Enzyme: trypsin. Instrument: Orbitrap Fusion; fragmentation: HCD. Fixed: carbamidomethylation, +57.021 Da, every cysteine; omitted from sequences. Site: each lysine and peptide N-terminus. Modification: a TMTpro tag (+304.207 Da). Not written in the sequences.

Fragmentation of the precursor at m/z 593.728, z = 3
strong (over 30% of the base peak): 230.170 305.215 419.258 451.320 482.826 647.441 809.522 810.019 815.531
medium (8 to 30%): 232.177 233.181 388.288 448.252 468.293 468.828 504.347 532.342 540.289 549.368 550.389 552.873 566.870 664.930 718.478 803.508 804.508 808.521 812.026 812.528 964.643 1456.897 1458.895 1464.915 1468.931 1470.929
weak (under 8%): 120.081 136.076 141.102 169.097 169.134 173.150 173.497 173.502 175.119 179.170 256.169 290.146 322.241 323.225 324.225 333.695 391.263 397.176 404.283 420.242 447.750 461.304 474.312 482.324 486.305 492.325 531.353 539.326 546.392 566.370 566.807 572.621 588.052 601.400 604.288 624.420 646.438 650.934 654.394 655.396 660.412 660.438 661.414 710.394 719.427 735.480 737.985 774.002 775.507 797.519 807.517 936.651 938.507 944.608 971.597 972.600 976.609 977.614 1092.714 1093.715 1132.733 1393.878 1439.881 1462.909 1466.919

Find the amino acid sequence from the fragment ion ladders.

The precursor ion at m/z 593.728 carries charge 3+, so its neutral mass is 1778.162 Da.

y series, read from the C-terminus, starting from water plus a proton (19.018):
y1 451.320: +432.302 = K(+304.21)
y2 550.389: +99.069 = V
y3 647.441: +97.052 = P
y4 718.478: +71.037 = A
y5 815.531: +97.053 = P
Mass difference, last y ion to MH+: 963.64 = an unassigned stretch

b fragments, read from the N-terminus, starting with one proton (1.007):
b1 419.258: +418.251 = N with the terminal +304.21
b2 532.342: +113.084 = L/I
b3 964.643: +432.301 = K(+304.21)
b5 1132.733: +168.090 = possibly A + P
Between the last b ion and the whole peptide (MH+ - H2O): 628.43 = an unassigned stretch

Matched peptide: NLKPAPVK. Calculated mass: 1778.160 Da. The ladders do not distinguish L from I.

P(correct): 0.99
Peak labels:
y(1): 451.320
y(2): 550.389
y(3): 647.441
y(3)++: 324.225
y(4): 718.478
y(5): 815.531
y(6)++: 624.420
b(1): 419.258
b(2): 532.342
b(3): 964.643
b(3)++: 482.826
b(4)++: 531.353
b(5): 1132.733
b(5)++: 566.870
b(7)++: 664.930
b(3)-NH3++: 474.312
a(1): 391.263
a(2): 504.347
a(3): 936.651
prec-NH3+++: 588.052
int(PA-CO): 141.102
int(PA): 169.097
int(LK): 546.392
int(KPA): 601.400
cleaved tag: 305.215